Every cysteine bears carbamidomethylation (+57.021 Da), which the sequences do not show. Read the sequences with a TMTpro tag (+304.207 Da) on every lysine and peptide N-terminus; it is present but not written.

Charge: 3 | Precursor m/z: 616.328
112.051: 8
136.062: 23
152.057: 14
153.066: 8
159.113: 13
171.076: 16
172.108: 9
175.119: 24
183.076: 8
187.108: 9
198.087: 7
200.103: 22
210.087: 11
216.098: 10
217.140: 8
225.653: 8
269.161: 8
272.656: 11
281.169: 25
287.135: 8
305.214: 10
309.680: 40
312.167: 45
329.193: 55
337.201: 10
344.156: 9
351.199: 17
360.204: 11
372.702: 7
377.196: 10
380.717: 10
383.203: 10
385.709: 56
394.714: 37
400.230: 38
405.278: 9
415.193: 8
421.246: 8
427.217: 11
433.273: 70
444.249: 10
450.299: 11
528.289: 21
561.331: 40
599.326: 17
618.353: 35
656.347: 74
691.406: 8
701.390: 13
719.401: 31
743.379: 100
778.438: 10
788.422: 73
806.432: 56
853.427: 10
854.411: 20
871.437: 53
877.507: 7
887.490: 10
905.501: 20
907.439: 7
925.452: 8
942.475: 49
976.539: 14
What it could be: {"QQGTSVAQSGAQAPGR": 0.99}
Share of listed intensity explained: 72%; Bonds covered: 14 of 15; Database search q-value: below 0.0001; Protein match: DNA-binding protein REPIN1 (REPIN1, Q9BWE0); Precursor neutral mass: 1845.962 Da; Order taken from the database: P14-G15
Assigned peaks: y1 at 175.119, y3 at 329.193, y4 at 400.230, y5 at 528.289, y6 at 599.326, y7 at 656.347, y8 at 743.379, y9 at 871.437, y10 at 942.475, b1 at 433.273, b2 at 561.331, b3 at 618.353, b4 at 719.401, b5 at 806.432, b6 at 905.501, b7 at 976.539, y3-NH3 at 312.167, y4-NH3 at 383.203, y9-H2O at 853.427, y9-NH3 at 854.411, y9-H2O^2 at 427.217, y10-NH3 at 925.452, b4-H2O at 701.390, b5-H2O at 788.422, b6-H2O at 887.490, a1 at 405.278, a4 at 691.406, a5 at 778.438, a6 at 877.507, internal SV-CO at 159.113, internal AQ-CO at 172.108, internal SV at 187.108, internal QS-H2O at 198.087, internal AQ at 200.103, internal QS at 216.098, internal QGT at 287.135, internal AQSG at 344.156, tag ion at 305.214

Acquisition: Sample: Homo sapiens. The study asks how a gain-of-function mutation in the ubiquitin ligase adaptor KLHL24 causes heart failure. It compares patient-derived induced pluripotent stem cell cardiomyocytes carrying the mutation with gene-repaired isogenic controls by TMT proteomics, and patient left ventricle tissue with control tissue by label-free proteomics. Proteins were cut into peptides with trypsin. Mass spectrometer: Orbitrap Exploris 480. Fragmentation method: HCD.